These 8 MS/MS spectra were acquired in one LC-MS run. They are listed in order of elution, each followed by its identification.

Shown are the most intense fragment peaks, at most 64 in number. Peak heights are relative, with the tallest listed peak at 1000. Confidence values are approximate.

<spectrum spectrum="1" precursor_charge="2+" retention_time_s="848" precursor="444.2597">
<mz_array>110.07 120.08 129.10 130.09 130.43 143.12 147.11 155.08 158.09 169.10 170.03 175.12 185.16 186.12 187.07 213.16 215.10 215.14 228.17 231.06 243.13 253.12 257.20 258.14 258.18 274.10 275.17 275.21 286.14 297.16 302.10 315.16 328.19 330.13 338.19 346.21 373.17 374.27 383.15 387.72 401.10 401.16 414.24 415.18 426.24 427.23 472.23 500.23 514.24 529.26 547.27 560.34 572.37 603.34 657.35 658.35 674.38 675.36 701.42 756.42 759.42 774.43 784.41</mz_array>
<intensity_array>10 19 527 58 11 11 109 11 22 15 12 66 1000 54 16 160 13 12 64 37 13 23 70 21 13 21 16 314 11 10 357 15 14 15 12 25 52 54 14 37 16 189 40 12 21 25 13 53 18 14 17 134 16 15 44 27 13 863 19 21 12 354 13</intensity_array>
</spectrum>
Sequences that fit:
1) LVDDAVKK	99%
Elemental formula: C39H70N10O13; Matched intensity: 85%; Precursor neutral mass: 886.505 Da
Fragment assignments: 129.10 -> y1-H2O, 130.09 -> y1-NH3, 147.11 -> y1, 185.16 -> a2, 187.07 -> internal-DA, 213.16 -> b2, 215.10 -> internal-VD, 228.17 -> internal-VK, 231.06 -> internal-DD, 257.20 -> y2-H2O, 258.18 -> y2-NH3, 275.21 -> y2, 286.14 -> internal-DAV, 302.10 -> internal-DDA, 330.13 -> internal-VDD, 338.19 -> y6 2+, 374.27 -> y3, 387.72 -> y7 2+, 401.16 -> internal-VDDA, 514.24 -> b5, 560.34 -> y5, 657.35 -> y6-H2O, 675.36 -> y6, 756.42 -> y7-H2O, 774.43 -> y7

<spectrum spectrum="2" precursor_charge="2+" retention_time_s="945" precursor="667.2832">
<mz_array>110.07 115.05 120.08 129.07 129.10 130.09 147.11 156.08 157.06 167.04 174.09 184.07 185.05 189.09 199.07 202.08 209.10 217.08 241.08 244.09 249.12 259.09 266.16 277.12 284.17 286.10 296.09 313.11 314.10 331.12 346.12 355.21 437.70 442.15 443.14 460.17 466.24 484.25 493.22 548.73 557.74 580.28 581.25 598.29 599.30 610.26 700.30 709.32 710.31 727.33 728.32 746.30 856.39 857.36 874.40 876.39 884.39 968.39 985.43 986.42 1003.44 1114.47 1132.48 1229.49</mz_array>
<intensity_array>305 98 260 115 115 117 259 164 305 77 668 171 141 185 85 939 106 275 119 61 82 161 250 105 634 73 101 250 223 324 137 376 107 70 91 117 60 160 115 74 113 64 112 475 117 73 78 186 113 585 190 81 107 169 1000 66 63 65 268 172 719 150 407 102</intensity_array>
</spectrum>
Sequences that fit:
1) NSEEFENEAHK	99%
Elemental formula: C55H80N16O23; Matched intensity: 84%; Precursor neutral mass: 1332.552 Da
Fragment assignments: 110.07 -> imm H, 120.08 -> imm F, 129.10 -> y1-H2O, 130.09 -> y1-NH3, 147.11 -> y1, 174.09 -> a2, 184.07 -> b2-H2O, 185.05 -> b2-NH3, 189.09 -> internal-SE-CO, 199.07 -> internal-SE-H2O, 202.08 -> b2, 209.10 -> internal-AH, 217.08 -> internal-SE, 241.08 -> internal-EE-H2O, 244.09 -> internal-EN, 249.12 -> internal-EF-CO, 259.09 -> internal-EE, 266.16 -> y2-H2O, 277.12 -> internal-EF, 284.17 -> y2, 313.11 -> b3-H2O, 314.10 -> b3-NH3, 331.12 -> b3, 346.12 -> internal-SEE, 355.21 -> y3, 437.70 -> y7 2+, 442.15 -> b4-H2O, 443.14 -> b4-NH3, 460.17 -> b4, 466.24 -> y4-H2O, 484.25 -> y4, 493.22 -> y8-H2O 2+, 557.74 -> y9-H2O 2+, 580.28 -> y5-H2O, 598.29 -> y5, 610.26 -> y10 2+, 709.32 -> y6-H2O, 727.33 -> y6, 856.39 -> y7-H2O, 874.40 -> y7, 985.43 -> y8-H2O, 986.42 -> y8-NH3, 1003.44 -> y8, 1114.47 -> y9-H2O, 1132.48 -> y9

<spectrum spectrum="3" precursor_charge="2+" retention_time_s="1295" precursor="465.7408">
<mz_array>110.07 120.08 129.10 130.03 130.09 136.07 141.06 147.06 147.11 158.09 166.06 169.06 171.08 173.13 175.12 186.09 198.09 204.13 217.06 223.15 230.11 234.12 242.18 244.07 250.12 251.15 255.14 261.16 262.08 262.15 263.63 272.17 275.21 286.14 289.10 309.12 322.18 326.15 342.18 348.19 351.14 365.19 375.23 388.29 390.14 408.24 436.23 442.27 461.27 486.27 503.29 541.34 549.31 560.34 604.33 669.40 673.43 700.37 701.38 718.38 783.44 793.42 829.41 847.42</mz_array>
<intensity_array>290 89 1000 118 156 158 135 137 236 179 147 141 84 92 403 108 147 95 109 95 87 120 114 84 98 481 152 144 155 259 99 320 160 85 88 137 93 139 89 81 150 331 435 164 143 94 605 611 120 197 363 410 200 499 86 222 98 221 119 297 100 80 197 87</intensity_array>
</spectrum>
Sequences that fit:
1) M(+15.99)NQVGIPR	99%
Elemental formula: C38H67N13O12S; Matched intensity: 24%; Precursor neutral mass: 929.467 Da
Fragment assignments: 158.09 -> y1-NH3, 175.12 -> y1, 198.09 -> b2-CH4SO, 244.07 -> b2-H2O, 255.14 -> y2-NH3, 262.08 -> b2, 272.17 -> y2, 326.15 -> b3-CH4SO, 342.18 -> internal-NQV, 390.14 -> b3, 442.27 -> y4, 541.34 -> y5, 669.40 -> y6
Probable second peptide in the scan: LHNAIEGGTQLSR [z=3] - 251.15 -> b2, 262.15 -> y2, 365.19 -> b3, 375.23 -> y3, 436.23 -> b4, 503.29 -> y4, 549.31 -> b5, 604.33 -> y5, 718.38 -> y7, 847.42 -> y8

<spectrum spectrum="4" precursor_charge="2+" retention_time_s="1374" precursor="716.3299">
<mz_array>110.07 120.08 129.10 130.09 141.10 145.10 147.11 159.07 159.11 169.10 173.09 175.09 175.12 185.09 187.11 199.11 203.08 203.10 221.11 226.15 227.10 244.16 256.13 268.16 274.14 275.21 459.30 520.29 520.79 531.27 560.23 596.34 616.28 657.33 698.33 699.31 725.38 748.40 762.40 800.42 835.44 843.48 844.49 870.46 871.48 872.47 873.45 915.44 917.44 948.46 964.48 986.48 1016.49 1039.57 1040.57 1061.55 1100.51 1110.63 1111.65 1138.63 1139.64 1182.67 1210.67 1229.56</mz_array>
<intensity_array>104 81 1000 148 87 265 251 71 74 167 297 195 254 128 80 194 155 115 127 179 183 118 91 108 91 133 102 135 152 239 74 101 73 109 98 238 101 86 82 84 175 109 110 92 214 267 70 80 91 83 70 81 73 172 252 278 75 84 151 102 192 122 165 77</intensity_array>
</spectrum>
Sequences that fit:
1) MAENNFEGYTKK	90%
Elemental formula: C62H94N16O21S; Matched intensity: 25%; Precursor neutral mass: 1430.645 Da
Fragment assignments: 120.08 -> imm F, 129.10 -> y1-H2O, 130.09 -> y1-NH3, 147.11 -> y1, 175.09 -> a2, 203.08 -> b2, 275.21 -> y2, 596.34 -> y5, 725.38 -> y6, 986.48 -> y8, 1100.51 -> y9, 1229.56 -> y10

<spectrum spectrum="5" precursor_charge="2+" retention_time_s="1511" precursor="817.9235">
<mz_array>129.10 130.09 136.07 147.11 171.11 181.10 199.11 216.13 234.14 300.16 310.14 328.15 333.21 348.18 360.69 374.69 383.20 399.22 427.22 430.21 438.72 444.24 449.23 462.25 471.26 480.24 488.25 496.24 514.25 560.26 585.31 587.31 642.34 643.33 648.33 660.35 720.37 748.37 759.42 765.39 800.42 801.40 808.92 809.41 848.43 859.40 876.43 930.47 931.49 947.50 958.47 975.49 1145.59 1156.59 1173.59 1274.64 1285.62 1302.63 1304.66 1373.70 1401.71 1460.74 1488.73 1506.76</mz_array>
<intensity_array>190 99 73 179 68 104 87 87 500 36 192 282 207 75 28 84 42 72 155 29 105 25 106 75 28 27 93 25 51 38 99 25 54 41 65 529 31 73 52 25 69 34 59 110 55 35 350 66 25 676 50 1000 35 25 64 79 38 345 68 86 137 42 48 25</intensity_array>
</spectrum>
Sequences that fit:
1) RIGGSNYQVPTEVSK	99%
Elemental formula: C70H115N21O24; Matched intensity: 88%; Precursor neutral mass: 1633.832 Da
Fragment assignments: 129.10 -> y1-H2O, 130.09 -> y1-NH3, 136.07 -> imm Y, 147.11 -> y1, 171.11 -> internal-IG, 181.10 -> internal-PT-H2O, 199.11 -> internal-PT, 216.13 -> y2-H2O, 234.14 -> y2, 310.14 -> internal-PTE-H2O, 328.15 -> internal-PTE, 333.21 -> y3, 374.69 -> b7 2+, 427.22 -> internal-VPTE, 430.21 -> b8-NH3 2+, 438.72 -> b8 2+, 444.24 -> y8 2+, 462.25 -> y4, 488.25 -> b9 2+, 514.25 -> internal-PTEVS, 585.31 -> b6, 642.34 -> y6-H2O, 643.33 -> y6-NH3, 660.35 -> y6, 720.37 -> a7, 748.37 -> b7, 759.42 -> y7, 808.92 -> precursor-H2O 2+, 809.41 -> precursor-NH3 2+, 848.43 -> a8, 859.40 -> b8-NH3, 876.43 -> b8, 947.50 -> a9, 958.47 -> b9-NH3, 975.49 -> b9, 1145.59 -> a11, 1173.59 -> b11, 1274.64 -> a12, 1285.62 -> b12-NH3, 1302.63 -> b12, 1373.70 -> a13, 1401.71 -> b13, 1460.74 -> y14-H2O, 1488.73 -> b14

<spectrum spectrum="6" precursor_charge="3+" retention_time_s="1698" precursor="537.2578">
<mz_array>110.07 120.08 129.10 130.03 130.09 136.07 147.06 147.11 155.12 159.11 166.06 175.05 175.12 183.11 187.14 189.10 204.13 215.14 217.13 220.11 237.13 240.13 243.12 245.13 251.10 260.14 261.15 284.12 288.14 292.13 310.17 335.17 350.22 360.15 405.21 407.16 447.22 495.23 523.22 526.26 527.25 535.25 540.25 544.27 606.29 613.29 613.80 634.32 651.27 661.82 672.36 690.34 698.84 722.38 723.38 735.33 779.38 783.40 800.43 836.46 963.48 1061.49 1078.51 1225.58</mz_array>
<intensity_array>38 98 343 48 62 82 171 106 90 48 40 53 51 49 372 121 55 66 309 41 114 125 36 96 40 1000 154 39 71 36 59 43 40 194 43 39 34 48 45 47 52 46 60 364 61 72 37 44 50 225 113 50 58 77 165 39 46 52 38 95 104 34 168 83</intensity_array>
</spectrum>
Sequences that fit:
1) C[+71.0371]IPFDYQKPGENK	90%
Precursor neutral mass: 1608.752 Da
Fragment assignments: 120.08 -> imm F, 129.10 -> y1-H2O, 130.09 -> y1-NH3, 136.07 -> imm Y, 147.06 -> a1, 147.11 -> y1, 217.13 -> internal-PF-CO, 245.13 -> internal-PF, 260.14 -> a2, 261.15 -> y2, 284.12 -> internal-PGE, 288.14 -> b2, 292.13 -> internal-YQ, 360.15 -> internal-PFD, 407.16 -> internal-DYQ, 447.22 -> y4, 526.26 -> y5-H2O, 527.25 -> y5-NH3, 544.27 -> y5, 613.29 -> y10 2+, 651.27 -> internal-PFDYQ, 661.82 -> y11 2+, 672.36 -> y6, 783.40 -> y7-NH3, 800.43 -> y7, 963.48 -> y8, 1061.49 -> y9-NH3, 1078.51 -> y9, 1225.58 -> y10
Probable second peptide in the scan: TIEKFEKEAAEMGK [z=3] - 204.13 -> y2, 335.17 -> y3, 535.25 -> y5, 606.29 -> y6, 735.33 -> y7

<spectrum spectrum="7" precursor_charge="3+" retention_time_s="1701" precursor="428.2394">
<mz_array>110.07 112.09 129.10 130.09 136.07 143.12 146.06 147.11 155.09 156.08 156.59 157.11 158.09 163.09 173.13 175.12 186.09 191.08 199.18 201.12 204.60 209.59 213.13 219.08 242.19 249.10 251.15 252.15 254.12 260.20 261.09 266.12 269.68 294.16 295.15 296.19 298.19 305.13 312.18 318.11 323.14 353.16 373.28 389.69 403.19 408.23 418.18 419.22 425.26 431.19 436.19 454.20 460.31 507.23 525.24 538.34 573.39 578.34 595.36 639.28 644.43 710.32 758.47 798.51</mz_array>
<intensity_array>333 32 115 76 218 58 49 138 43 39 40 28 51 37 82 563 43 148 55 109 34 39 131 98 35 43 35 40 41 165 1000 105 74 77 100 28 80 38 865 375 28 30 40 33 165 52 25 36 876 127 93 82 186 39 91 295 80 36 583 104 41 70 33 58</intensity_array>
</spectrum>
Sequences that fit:
1) HQSTANAISILK	99%
Elemental formula: C55H95N17O18; Matched intensity: 24%; Precursor neutral mass: 1281.696 Da
Fragment assignments: 110.07 -> imm H, 129.10 -> y1-H2O, 130.09 -> y1-NH3, 147.11 -> y1, 242.19 -> y2-H2O, 249.10 -> b2-NH3, 254.12 -> b5-H2O 2+, 260.20 -> y2, 266.12 -> b2, 353.16 -> b3, 373.28 -> y3, 403.19 -> b8-H2O 2+, 436.19 -> b4-H2O, 454.20 -> b4, 460.31 -> y4, 507.23 -> b5-H2O, 525.24 -> b5, 573.39 -> y5, 639.28 -> b6, 644.43 -> y6, 710.32 -> b7, 758.47 -> y7

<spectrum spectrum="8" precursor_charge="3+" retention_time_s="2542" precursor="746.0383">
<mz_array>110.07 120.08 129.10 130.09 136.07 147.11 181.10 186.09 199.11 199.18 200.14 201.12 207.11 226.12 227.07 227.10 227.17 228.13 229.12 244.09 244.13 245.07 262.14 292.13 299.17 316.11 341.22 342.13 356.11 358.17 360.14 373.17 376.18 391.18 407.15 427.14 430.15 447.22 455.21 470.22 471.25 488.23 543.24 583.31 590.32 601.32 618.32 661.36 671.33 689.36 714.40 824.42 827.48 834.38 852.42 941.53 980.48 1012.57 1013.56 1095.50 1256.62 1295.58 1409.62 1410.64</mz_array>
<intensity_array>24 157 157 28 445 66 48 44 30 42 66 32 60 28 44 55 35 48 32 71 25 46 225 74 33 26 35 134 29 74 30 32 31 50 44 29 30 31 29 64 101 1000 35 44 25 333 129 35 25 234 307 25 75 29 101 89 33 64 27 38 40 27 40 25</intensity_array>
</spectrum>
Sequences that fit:
1) GGKDLFAYQDEANIILPEDK	99%
Elemental formula: C100H154N24O34; Matched intensity: 92%; Precursor neutral mass: 2235.093 Da
Fragment assignments: 120.08 -> imm F, 129.10 -> y1-H2O, 130.09 -> y1-NH3, 136.07 -> imm Y, 147.11 -> y1, 186.09 -> internal-AN, 199.11 -> internal-PE-CO, 199.18 -> internal-II-CO, 200.14 -> internal-NI-CO, 201.12 -> internal-DL-CO, 226.12 -> b3-NH3, 227.07 -> internal-DE-H2O, 227.10 -> internal-PE, 227.17 -> internal-II, 228.13 -> internal-NI, 229.12 -> internal-DL, 244.09 -> internal-QD, 244.13 -> y2-H2O, 245.07 -> internal-DE, 262.14 -> y2, 292.13 -> internal-YQ, 299.17 -> internal-ANI, 316.11 -> internal-DEA, 341.22 -> internal-NII, 342.13 -> internal-PED, 358.17 -> b4, 373.17 -> y3-H2O, 376.18 -> internal-DLF, 391.18 -> y3, 407.15 -> internal-YQD, 430.15 -> internal-DEAN, 447.22 -> internal-DLFA, 455.21 -> internal-LPED, 470.22 -> y4-H2O, 471.25 -> b5, 488.23 -> y4, 583.31 -> y5-H2O, 601.32 -> y5, 618.32 -> b6, 689.36 -> b7, 714.40 -> y6, 824.42 -> a8, 827.48 -> y7, 852.42 -> b8, 941.53 -> y8, 980.48 -> b9, 1012.57 -> y9, 1095.50 -> b10, 1256.62 -> y11, 1295.58 -> b12, 1409.62 -> b13

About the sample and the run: The digesting enzyme was trypsin. The instrument in this experiment was Orbitrap Exploris 480; ions were fragmented by HCD.